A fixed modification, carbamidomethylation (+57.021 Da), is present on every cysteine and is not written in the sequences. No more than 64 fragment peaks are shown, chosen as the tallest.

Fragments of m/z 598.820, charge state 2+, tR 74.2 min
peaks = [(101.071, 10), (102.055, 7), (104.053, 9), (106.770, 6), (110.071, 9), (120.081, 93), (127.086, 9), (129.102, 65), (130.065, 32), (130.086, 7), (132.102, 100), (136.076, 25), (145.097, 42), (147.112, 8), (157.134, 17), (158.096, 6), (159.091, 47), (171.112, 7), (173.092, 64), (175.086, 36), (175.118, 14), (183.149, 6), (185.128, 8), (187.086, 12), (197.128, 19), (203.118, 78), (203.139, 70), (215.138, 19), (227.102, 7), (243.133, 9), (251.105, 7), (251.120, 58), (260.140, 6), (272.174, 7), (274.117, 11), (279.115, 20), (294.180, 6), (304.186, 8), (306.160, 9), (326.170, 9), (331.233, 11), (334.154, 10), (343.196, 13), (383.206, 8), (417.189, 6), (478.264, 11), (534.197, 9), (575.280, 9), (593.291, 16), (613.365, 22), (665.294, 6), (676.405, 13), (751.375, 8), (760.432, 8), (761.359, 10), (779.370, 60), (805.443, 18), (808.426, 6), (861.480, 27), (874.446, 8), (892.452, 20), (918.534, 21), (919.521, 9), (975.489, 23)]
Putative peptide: KVDYSWLTAL via the M+1 peak
Estimated confidence: fairly confident, 90%
Other contenders: n/a
Molecular formula: C57H86N12O16; Monoisotopic mass: 1194.6285 Da; Share of listed intensity explained: 32%; Neutral mass: 1195.625 Da (M+1 peak); Stretches of unproven order: K1-D3, Y4-S5
Marked peaks: y1 at 132.102; y2 at 203.139; b6 at 779.370; imm(W) at 159.091; imm(Y) at 136.076; b8-H2O at 975.489; b7 at 892.452; b5 at 593.291; b3 at 343.196; b6-H2O at 761.359; b3-NH3 at 326.170; b5-H2O at 575.280; y3 at 304.186; y2-H2O at 185.128; b7-H2O at 874.446; a6 at 751.375
Further peaks fit a co-eluting peptide: FMLETMLALK [z=2] - y1 at 147.112; b2 at 279.115; y3 at 331.233; y6 at 676.405; y7 at 805.443; y8 at 918.534

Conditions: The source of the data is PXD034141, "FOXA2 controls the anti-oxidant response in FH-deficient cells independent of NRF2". Sample: Mus musculus. Sample conditions: strain: Fh1-/- clone 1 cell line; material: cells; genotype: Fh1 knockout; time: 48 hours culture; extract: RIME immunoprecipitation, on-bead tryptic digest. Cleaved with trypsin. Measured on Q Exactive HF (HCD).